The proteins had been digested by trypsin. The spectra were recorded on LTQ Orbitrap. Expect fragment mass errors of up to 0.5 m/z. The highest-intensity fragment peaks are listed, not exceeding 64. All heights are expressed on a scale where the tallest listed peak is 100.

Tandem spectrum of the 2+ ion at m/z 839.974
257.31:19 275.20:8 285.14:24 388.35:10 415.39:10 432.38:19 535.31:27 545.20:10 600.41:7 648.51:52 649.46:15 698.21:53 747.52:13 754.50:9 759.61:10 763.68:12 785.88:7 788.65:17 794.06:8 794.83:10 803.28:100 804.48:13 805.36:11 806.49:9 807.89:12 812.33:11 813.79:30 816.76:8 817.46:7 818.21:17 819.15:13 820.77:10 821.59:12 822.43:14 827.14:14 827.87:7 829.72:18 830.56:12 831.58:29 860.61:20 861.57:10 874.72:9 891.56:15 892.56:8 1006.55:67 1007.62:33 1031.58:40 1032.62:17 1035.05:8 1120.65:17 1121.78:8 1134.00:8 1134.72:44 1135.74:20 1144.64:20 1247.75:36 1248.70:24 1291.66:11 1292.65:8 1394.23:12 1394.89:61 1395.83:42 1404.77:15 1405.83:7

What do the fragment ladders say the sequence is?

For the precursor at m/z 839.974 in charge state 2+, the neutral mass is 1677.933 Da.

Beginning at water plus a proton (19.018), read the y ions from the C-terminus:
y2 275.20: +256.18 = maybe K/Q + K/Q
y3 388.35: +113.15 = L/I
y4 535.31: +146.96 = F
y5 648.51: +113.20 = L/I
y7 891.56: +243.05 = a mass that would fit D + K/Q, or E + N, or G + W, or R + S
y8 1006.55: +114.99 = D
y9 1134.72: +128.17 = K/Q
y10 1247.75: +113.03 = L/I
y11 1394.89: +147.14 = F
Interval from the last y ion to the full peptide (MH+): 284.05 = a mass that would fit F + H, or H + M(+15.99), or K/Q + R

Series: b; read from: N-terminus; start: a proton (1.007):
b2 285.14: +284.13 = a mass that would fit F + H, or H + M(+15.99), or K/Q + R
b3 432.38: +147.24 = F
b ion 1031.58: +599.20 = a gap, not read here
b ion 1144.64: +113.06 = L/I
b ion 1291.66: +147.02 = F
b ion 1404.77: +113.11 = L/I
Remainder from the last b ion to MH+ minus water: 256.16 = maybe K/Q + K/Q

Putting the steps together: <gap 284.13>FL(K/Q)D<gap 243.05>LFL<gap 256.18>. This is not a full sequence. Mass does not tell L from I, so L stands for either.

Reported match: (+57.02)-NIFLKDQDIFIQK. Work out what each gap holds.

- (+57.02)-NI: calculated 284.148, observed 284.13
- QD: calculated 243.086, observed 243.05
- QK: calculated 256.154, observed 256.18
Total: 1677.909 Da calculated, 1677.933 Da from the precursor.

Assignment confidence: high
Fragment annotation: 257.31 a2 or y2-H2O, 275.20 y2, 285.14 b2, 388.35 y3, 415.39 b3-NH3, 432.38 b3, 535.31 y4, 648.51 y5, 649.46 y5 isotope, 698.21 y11++, 754.50 y12++, 891.56 y7, 892.56 y7 isotope, 1006.55 y8, 1007.62 y8 isotope, 1031.58 b8, 1032.62 b8 isotope, 1134.72 y9, 1135.74 y9 isotope, 1144.64 b9, 1247.75 y10, 1248.70 y10 isotope, 1291.66 b10, 1292.65 b10 isotope, 1394.89 y11, 1395.83 y11 isotope, 1404.77 b11, 1405.83 b11 isotope